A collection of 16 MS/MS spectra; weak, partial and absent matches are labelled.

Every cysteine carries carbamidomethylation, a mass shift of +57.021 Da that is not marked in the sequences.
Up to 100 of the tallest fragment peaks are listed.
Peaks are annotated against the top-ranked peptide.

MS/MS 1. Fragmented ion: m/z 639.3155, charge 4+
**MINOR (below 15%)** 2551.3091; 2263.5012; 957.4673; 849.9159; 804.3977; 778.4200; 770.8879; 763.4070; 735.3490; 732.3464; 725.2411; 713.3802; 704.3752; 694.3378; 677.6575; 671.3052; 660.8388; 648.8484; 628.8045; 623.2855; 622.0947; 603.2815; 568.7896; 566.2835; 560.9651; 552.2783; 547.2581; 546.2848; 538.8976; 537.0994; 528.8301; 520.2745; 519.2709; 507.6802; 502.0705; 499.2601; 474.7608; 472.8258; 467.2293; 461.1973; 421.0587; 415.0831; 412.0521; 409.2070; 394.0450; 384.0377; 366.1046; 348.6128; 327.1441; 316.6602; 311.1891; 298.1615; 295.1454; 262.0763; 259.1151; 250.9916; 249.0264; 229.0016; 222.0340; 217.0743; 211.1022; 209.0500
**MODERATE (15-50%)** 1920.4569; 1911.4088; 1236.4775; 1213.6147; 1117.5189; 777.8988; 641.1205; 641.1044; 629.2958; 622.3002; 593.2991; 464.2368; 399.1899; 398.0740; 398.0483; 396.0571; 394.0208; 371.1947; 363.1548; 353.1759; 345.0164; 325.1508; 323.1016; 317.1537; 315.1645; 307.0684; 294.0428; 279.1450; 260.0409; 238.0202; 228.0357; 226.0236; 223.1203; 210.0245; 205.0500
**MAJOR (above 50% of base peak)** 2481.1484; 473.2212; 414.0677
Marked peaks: 520.2745 is y5; 694.3378 is y7; 467.2293 is b4; 648.8484 is b11(2+); 295.1454 is y6-H2O(2+); 704.3752 is b12-NH3(2+)
Ranked matches:
1. LHESLYNTKPLQESGYSSANTSK 60%
Neutral mass: 2553.233 Da

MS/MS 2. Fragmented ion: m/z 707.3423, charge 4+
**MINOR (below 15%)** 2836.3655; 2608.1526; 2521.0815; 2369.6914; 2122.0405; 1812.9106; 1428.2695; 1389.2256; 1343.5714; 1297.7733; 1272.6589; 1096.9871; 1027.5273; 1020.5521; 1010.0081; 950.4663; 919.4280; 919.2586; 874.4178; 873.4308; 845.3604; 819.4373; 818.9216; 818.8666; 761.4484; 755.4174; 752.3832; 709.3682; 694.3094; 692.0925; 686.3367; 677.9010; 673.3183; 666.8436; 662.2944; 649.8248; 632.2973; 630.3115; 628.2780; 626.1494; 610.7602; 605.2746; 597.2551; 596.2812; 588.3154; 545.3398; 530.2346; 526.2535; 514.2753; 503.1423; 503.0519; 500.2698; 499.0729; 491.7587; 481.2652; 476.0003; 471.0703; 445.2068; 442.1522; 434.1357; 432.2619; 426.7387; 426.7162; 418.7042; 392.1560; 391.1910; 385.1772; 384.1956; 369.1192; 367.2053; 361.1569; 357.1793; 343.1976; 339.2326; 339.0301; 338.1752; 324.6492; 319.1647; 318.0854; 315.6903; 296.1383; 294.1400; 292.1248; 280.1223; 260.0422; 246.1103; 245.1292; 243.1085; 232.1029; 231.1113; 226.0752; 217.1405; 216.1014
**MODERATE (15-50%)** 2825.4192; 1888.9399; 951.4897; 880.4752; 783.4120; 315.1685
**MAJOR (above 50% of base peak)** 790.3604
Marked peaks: 790.3604 is y7; 605.2746 is y10(2+); 662.2944 is y11(2+); 783.4120 is b7; 880.4752 is b8; 1027.5273 is b9; 514.2753 is b9(2+); 752.3832 is b13(2+); 873.4308 is b15(2+); 1010.0081 is b17-H2O(2+); 755.4174 is a7; 357.1793 is internal-IEN
Ranked matches:
1. LSHAVQFPFFSIENQYQPSSQEDK 90%
Calculated monoisotopic mass: 2825.3297 Da
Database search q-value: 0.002
Organism: Saccharomyces cerevisiae
Neutral mass: 2825.340 Da

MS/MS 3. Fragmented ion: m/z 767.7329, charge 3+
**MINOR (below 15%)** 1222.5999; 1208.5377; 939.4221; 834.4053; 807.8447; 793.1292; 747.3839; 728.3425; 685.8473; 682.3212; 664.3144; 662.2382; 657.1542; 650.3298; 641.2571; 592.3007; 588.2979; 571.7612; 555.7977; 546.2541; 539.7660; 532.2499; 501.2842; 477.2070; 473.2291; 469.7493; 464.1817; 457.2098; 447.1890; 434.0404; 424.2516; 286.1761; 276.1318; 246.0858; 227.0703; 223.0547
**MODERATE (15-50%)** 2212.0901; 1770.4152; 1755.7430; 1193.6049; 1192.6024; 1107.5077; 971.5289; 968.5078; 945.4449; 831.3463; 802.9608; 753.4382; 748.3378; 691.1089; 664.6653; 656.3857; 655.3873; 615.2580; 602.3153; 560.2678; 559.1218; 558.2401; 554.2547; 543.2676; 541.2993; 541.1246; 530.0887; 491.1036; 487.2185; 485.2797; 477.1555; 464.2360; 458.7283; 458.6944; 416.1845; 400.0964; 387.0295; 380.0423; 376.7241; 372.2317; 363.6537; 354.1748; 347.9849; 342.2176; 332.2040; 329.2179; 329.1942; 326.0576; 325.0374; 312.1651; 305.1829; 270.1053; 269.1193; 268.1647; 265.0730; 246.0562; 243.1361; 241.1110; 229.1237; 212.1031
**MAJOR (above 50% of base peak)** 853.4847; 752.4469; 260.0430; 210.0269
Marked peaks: 329.1942 is y3; 485.2797 is y5; 655.3873 is y7; 752.4469 is y8; 376.7241 is y8(2+); 853.4847 is y9; 968.5078 is y10; 541.2993 is y11(2+); 831.3463 is b7; 416.1845 is b7(2+); 1107.5077 is b9; 554.2547 is b9(2+); 312.1651 is y3-NH3; 268.1647 is internal-PGI; 424.2516 is internal-PGIGV
Ranked matches:
1. NTESRNEIYLIDTPGIGVPGR 90%
Calculated monoisotopic mass: 2300.1761 Da
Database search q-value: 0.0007
Organism: Saccharomyces cerevisiae
Neutral mass: 2300.177 Da

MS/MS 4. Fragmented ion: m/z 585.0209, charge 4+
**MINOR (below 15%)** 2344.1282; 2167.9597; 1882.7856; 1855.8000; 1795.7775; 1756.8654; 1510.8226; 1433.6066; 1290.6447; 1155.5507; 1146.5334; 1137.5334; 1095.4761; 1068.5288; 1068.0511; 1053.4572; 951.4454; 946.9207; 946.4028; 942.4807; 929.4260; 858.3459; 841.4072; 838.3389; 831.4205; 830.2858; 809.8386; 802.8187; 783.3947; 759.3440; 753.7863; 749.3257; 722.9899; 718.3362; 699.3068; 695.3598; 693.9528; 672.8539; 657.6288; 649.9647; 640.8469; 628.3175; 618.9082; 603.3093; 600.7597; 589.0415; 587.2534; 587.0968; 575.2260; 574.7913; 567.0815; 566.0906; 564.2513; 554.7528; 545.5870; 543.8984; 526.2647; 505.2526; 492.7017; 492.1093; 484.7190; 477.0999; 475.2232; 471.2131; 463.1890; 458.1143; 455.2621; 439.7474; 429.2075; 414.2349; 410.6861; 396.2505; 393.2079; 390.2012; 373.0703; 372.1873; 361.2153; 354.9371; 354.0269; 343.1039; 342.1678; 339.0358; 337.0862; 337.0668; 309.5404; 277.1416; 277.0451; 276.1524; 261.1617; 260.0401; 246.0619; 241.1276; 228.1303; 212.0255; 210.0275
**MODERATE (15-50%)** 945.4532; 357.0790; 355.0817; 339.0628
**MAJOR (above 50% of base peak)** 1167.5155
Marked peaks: 276.1524 is y2; 749.3257 is y6; 410.6861 is y7(2+); 1095.4761 is y9; 699.3068 is y17(3+); 722.9899 is y18(3+); 759.3440 is b13(2+); 475.2232 is y8-H2O(2+)
Ranked matches:
1. AVAQLNHCNSFQFAKDDDEK 90%
Calculated monoisotopic mass: 2336.0492 Da
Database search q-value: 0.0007
Organism: Saccharomyces cerevisiae
Neutral mass: 2336.054 Da

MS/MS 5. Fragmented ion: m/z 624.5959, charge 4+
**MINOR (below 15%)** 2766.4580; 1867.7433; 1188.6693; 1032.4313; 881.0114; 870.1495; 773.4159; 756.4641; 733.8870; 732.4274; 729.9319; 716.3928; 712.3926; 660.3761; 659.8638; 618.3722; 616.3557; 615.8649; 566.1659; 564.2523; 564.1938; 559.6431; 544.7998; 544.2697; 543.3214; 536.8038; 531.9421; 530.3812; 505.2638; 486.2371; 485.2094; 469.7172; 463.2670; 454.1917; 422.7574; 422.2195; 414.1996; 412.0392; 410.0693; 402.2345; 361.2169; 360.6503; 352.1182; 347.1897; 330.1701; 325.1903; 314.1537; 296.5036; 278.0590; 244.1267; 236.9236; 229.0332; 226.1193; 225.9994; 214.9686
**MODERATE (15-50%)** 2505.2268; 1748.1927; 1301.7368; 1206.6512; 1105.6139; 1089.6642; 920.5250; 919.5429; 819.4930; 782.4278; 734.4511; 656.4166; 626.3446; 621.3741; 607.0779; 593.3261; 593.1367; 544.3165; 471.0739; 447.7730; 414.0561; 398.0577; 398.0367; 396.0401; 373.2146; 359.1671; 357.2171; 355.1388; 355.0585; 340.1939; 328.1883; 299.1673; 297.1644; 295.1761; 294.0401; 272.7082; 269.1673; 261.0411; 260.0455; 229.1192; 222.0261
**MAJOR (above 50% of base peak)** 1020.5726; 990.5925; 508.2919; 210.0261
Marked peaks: 756.4641 is y7; 990.5925 is y9; 1105.6139 is y10; 1206.6512 is y11; 660.3761 is y12(2+); 559.6431 is y15(3+); 543.3214 is b5; 656.4166 is b6; 544.7998 is y10-NH3(2+); 1188.6693 is y11-H2O; 1301.7368 is y12-H2O; 716.3928 is y13-NH3(2+); 773.4159 is y14-H2O(2+)
Ranked matches:
1. KFPLGLYLDEITDPHNIGAIIR 90%
Calculated monoisotopic mass: 2494.3584 Da
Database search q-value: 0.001
Organism: Saccharomyces cerevisiae
Neutral mass: 2494.354 Da

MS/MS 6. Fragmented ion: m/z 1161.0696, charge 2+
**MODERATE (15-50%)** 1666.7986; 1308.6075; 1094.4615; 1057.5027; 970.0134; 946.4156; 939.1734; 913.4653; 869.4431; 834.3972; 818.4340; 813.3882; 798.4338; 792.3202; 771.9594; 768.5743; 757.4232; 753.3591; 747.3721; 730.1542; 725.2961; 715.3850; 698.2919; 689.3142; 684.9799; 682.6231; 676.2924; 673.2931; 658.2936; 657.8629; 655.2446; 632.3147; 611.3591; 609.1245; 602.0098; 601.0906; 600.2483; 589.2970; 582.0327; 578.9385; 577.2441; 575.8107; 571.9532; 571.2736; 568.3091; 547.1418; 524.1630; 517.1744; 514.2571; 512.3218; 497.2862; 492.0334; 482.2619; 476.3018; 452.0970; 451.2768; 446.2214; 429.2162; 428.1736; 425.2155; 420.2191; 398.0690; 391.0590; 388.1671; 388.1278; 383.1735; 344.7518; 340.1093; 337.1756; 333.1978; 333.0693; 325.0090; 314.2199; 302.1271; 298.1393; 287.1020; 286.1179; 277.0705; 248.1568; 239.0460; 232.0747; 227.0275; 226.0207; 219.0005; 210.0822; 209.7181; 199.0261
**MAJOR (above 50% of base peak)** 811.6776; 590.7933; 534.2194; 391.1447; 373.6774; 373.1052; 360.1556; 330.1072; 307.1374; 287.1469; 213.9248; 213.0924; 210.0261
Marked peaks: 248.1568 is y2; 818.4340 is y7; 869.4431 is b9; 482.2619 is b5-NH3
Ranked matches:
1. LTLGNGTPDFIVDCIDNIDTK 60%
Neutral mass: 2320.125 Da

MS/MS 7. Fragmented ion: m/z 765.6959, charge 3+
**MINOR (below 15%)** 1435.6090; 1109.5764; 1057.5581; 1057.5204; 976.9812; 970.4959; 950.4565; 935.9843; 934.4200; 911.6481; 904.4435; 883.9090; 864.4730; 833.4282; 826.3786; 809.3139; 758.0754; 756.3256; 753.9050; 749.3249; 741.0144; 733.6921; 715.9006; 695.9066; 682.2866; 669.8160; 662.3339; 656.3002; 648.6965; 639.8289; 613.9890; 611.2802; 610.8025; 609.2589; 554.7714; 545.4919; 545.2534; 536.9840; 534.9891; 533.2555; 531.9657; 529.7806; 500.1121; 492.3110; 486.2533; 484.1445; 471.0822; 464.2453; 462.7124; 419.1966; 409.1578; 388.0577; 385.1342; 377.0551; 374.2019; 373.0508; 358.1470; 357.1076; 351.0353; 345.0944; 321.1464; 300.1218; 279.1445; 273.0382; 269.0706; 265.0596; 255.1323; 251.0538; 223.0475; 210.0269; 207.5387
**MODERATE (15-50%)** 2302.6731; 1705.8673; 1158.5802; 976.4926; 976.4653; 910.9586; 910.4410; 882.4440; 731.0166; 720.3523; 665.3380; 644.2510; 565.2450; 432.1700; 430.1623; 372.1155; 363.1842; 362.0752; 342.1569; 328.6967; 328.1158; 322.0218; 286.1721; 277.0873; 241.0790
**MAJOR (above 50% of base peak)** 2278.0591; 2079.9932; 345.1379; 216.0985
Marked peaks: 363.1842 is y3; 720.3523 is y7; 833.4282 is y8; 970.4959 is y9; 1057.5204 is y10; 1158.5802 is y11; 1705.8673 is y15; 910.4410 is y17(2+); 2079.9932 is y19; 216.0985 is b2; 345.1379 is b3; 328.1158 is b3-NH3; 432.1700 is internal-MGGW
Ranked matches:
1. SQEMGGWTFITSHLANATSEK 99%
Calculated monoisotopic mass: 2294.0637 Da
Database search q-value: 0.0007
Organism: Saccharomyces cerevisiae
Neutral mass: 2294.066 Da

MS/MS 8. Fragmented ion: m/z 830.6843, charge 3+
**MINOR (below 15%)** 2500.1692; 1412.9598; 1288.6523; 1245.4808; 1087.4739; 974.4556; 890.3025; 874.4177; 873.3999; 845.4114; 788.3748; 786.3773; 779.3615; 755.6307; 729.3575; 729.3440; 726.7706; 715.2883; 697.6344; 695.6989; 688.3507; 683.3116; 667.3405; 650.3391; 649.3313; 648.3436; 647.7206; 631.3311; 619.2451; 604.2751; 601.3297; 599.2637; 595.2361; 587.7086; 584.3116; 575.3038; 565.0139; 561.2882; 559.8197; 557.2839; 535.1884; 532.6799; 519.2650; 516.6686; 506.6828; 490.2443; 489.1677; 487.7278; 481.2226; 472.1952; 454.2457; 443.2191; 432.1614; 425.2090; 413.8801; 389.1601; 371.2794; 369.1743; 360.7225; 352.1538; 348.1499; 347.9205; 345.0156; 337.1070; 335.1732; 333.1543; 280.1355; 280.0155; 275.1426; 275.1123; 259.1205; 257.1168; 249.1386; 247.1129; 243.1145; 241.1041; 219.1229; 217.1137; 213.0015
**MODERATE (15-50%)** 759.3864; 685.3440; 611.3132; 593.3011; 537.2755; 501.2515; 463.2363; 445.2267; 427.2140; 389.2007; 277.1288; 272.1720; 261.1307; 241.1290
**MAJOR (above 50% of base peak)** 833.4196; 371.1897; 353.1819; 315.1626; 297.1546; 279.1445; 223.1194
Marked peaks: 272.1720 is y2; 729.3575 is y7; 786.3773 is y8; 873.3999 is y9; 974.4556 is y10; 487.7278 is y10(2+)
Ranked matches:
1. MNSQGYDESSSSTAATSGPTSGDPR 60%
Neutral mass: 2489.031 Da

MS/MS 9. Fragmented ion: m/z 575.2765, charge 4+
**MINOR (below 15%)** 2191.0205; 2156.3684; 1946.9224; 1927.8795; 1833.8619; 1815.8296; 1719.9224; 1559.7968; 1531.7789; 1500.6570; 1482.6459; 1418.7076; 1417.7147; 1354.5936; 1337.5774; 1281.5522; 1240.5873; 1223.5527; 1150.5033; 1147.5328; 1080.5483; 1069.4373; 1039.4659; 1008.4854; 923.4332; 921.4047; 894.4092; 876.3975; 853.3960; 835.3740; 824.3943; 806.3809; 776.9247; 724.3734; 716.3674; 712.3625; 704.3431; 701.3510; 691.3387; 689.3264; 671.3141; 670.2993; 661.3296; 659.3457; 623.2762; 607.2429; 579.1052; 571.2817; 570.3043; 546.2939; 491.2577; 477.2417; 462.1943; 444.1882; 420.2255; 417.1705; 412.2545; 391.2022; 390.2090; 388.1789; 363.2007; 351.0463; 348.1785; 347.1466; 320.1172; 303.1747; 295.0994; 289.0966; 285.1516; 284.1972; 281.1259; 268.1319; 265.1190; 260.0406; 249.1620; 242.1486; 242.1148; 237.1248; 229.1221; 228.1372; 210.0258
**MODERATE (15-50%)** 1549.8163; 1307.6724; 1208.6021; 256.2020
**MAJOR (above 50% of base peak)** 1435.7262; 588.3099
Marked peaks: 1354.5936 is y10; 853.3960 is y13(2+); 1833.8619 is y14; 1946.9224 is y15; 1337.5774 is y10-NH3; 1815.8296 is y14-H2O
Ranked matches:
1. STYLQTHIDEINRCYEQK 60%
Neutral mass: 2297.077 Da

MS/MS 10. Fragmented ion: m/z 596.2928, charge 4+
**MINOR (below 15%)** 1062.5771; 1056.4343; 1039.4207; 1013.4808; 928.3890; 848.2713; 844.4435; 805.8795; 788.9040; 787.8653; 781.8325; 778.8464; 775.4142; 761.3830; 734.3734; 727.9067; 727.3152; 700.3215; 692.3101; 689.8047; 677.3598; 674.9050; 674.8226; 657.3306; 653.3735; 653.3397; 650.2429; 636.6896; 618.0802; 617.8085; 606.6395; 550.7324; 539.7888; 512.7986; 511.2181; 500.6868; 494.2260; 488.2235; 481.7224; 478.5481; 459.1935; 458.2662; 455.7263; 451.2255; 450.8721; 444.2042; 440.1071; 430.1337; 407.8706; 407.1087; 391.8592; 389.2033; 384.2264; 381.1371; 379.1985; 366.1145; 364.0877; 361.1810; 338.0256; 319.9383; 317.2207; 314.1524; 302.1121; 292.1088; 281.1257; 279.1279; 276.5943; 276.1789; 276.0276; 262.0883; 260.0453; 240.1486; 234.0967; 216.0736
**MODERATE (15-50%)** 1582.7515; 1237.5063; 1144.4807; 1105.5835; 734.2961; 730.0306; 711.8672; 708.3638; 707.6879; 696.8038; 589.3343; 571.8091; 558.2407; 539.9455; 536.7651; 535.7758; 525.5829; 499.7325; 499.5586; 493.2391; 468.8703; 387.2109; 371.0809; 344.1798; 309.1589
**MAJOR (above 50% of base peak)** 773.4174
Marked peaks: 589.3343 is y5; 773.4174 is y7; 387.2109 is y7(2+); 727.9067 is y13(2+); 707.6879 is y19(3+); 262.0883 is b2; 1056.4343 is b9; 499.5586 is b13(3+); 458.2662 is y4-NH3
Ranked matches:
1. CTNTAQDHQKPTNLPSNISQK 90%
Calculated monoisotopic mass: 2381.1394 Da
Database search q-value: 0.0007
Organism: Saccharomyces cerevisiae
Neutral mass: 2381.142 Da

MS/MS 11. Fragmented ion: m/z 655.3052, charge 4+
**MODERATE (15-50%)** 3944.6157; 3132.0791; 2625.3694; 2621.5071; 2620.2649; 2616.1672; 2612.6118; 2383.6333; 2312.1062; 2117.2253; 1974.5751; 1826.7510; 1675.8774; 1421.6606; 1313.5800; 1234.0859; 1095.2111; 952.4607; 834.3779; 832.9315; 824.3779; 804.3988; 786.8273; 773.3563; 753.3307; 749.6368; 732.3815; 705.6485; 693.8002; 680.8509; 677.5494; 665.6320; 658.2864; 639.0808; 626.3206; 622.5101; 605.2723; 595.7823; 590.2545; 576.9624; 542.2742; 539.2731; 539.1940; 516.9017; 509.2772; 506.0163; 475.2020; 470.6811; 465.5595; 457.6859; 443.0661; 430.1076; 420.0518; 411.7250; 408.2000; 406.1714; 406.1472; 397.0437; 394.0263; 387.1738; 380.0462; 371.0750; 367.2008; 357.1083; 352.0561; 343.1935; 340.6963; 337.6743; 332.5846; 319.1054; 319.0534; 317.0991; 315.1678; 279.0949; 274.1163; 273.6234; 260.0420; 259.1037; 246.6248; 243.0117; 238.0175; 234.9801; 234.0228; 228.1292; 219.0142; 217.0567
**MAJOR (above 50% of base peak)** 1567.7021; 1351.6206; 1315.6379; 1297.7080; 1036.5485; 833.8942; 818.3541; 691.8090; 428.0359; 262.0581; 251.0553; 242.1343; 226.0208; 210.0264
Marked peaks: 753.3307 is y6; 824.3779 is y7; 1351.6206 is b12; 1567.7021 is b14; 833.8942 is b15(2+); 595.7823 is b10-NH3(2+); 1421.6606 is b13-NH3
Ranked matches:
1. KEFERFPGDTGSSEVQAACM[+15.9949]TVR 60%
Neutral mass: 2617.192 Da

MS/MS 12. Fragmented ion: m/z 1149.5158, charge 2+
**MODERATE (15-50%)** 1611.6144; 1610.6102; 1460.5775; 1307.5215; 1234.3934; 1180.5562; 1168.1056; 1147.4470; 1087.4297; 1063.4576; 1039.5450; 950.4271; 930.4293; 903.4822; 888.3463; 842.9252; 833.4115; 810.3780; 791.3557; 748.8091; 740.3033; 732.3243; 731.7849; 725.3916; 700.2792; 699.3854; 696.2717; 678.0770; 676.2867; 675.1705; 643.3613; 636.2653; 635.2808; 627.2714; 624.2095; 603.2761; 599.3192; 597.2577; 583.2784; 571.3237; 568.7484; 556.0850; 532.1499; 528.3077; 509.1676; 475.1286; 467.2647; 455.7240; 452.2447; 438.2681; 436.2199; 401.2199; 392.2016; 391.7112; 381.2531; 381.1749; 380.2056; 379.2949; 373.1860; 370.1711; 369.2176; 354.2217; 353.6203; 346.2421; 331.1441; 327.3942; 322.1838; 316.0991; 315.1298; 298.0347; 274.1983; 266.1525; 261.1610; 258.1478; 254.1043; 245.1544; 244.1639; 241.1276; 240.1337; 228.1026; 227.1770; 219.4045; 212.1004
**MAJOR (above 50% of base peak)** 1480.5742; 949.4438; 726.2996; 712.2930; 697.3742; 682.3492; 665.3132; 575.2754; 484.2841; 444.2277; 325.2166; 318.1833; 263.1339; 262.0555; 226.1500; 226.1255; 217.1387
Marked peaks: 318.1833 is y2; 484.2841 is b4; 571.3237 is b5; 833.4115 is b7; 1063.4576 is b9; 1307.5215 is b11; 740.3033 is b13(2+); 1610.6102 is b14; 444.2277 is y4-H2O; 467.2647 is b4-NH3; 930.4293 is b8-H2O; 731.7849 is b13-NH3(2+); 1611.6144 is b14 isotope
Ranked matches:
1. VRLDSFDDDEDDGMIIGSLW 90%
Calculated monoisotopic mass: 2297.0158 Da
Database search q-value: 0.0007
Organism: Saccharomyces cerevisiae
Neutral mass: 2297.017 Da

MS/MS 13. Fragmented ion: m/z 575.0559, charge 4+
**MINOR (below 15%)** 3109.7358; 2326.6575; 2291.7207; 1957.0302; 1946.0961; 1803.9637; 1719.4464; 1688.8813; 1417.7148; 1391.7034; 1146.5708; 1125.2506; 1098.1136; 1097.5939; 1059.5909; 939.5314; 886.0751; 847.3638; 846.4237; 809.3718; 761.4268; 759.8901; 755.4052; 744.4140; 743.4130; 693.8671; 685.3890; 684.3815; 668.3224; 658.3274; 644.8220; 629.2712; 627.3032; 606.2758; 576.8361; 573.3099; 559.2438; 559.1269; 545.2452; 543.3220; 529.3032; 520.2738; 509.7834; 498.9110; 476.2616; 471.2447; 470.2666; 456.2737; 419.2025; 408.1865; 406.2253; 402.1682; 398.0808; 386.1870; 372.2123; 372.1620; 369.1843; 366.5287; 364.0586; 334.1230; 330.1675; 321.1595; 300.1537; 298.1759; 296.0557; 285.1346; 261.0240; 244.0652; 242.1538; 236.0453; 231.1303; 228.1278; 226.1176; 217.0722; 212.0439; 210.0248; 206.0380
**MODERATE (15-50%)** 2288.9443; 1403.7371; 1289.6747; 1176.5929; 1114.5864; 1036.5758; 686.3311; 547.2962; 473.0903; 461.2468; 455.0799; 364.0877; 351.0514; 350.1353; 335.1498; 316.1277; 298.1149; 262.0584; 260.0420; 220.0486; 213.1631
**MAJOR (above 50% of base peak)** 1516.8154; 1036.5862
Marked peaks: 743.4130 is y7; 372.2123 is y7(2+); 939.5314 is y9; 470.2666 is y9(2+); 1036.5758 is y10; 285.1346 is b2; 372.1620 is b3; 686.3311 is b6; 509.7834 is y10-H2O(2+); 668.3224 is b6-H2O; 335.1498 is b6-NH3(2+)
Ranked matches:
1. FHSSNIIADYLPPVPEKNAGK 90%
Calculated monoisotopic mass: 2296.1852 Da
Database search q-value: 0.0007
Organism: Saccharomyces cerevisiae
Neutral mass: 2296.194 Da

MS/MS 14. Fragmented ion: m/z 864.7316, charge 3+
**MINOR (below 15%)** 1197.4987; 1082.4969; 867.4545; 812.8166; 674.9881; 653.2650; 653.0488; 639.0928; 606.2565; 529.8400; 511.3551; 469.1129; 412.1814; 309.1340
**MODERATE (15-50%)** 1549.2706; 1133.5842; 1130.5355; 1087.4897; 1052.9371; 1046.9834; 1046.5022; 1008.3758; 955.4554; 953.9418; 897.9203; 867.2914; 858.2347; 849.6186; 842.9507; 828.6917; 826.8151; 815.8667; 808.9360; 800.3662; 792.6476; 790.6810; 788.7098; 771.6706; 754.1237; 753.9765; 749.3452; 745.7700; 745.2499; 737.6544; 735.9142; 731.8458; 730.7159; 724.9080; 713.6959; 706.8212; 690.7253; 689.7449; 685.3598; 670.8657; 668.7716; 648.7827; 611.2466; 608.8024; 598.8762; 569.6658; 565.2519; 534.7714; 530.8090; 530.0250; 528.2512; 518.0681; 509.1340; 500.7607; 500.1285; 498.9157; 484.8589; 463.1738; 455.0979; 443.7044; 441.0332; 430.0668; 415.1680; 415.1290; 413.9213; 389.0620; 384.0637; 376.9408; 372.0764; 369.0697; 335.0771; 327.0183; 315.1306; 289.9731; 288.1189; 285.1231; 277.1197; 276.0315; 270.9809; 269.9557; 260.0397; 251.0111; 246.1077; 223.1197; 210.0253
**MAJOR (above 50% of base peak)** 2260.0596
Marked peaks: 731.8458 is y14(2+); 953.9418 is y18(2+); 2260.0596 is y22; 1130.5355 is y22(2+); 246.1077 is b3; 315.1306 is b4-H2O; 412.1814 is b5-H2O
Ranked matches:
1. SASSPANADTDIQDSSTPSTSPSGRR 60%
Neutral mass: 2591.173 Da

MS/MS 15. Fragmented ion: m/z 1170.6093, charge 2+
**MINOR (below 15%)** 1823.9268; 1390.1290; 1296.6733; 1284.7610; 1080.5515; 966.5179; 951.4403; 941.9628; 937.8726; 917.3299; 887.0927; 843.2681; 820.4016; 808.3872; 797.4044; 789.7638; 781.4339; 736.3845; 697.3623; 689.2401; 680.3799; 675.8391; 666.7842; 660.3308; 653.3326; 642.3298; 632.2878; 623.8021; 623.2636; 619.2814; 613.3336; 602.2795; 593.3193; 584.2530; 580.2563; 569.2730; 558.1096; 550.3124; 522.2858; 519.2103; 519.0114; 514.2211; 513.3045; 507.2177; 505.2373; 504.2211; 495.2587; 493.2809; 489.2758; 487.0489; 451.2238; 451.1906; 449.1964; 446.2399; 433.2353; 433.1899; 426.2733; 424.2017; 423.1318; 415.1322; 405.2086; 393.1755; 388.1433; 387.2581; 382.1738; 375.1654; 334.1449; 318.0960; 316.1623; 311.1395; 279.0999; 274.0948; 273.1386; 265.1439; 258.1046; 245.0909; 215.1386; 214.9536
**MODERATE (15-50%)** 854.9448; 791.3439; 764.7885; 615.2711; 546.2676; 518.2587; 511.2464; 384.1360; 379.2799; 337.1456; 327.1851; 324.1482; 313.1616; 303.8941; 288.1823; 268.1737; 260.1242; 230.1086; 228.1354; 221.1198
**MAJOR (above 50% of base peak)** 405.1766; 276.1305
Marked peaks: 854.9448 is y14(2+); 276.1305 is b2; 405.1766 is b3; 518.2587 is b4; 388.1433 is b3-NH3; 615.2711 is b5-NH3
Ranked matches:
1. FQEINPLDTIQETFIQYLK 60%
Neutral mass: 2339.204 Da

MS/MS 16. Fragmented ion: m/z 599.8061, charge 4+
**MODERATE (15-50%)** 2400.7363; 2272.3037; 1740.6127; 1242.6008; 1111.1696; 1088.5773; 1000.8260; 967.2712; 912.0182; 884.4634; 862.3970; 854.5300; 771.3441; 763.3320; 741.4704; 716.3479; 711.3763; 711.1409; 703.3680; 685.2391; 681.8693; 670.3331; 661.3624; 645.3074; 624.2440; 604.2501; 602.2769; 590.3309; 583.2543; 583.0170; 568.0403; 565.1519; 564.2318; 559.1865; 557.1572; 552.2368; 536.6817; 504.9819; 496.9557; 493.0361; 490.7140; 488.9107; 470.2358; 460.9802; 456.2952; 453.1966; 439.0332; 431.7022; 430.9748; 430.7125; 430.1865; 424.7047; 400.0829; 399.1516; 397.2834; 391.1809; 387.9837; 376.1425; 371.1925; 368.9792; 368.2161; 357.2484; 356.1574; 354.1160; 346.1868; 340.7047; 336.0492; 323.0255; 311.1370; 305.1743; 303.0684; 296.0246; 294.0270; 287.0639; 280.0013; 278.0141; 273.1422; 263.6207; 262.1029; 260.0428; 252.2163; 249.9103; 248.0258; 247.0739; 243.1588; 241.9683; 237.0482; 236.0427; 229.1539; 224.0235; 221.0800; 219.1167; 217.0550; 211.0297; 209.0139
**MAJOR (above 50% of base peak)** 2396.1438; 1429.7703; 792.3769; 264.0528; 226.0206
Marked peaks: 391.1809 is y3; 703.3680 is y6; 711.3763 is y13(2+); 763.3320 is b7; 862.3970 is b8; 311.1370 is b3-H2O
Ranked matches:
1. NDVYDVGVLAQITSAFPSKDEK 60%
Neutral mass: 2395.195 Da

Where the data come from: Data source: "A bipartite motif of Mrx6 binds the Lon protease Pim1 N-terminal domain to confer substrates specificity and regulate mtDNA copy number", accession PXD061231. Derived from Saccharomyces cerevisiae. Proteins were subjected to digestion with trypsin. Acquired on impact II. These are deconvoluted peaks, so an ion of higher charge, the precursor included, can appear at its 1+ m/z.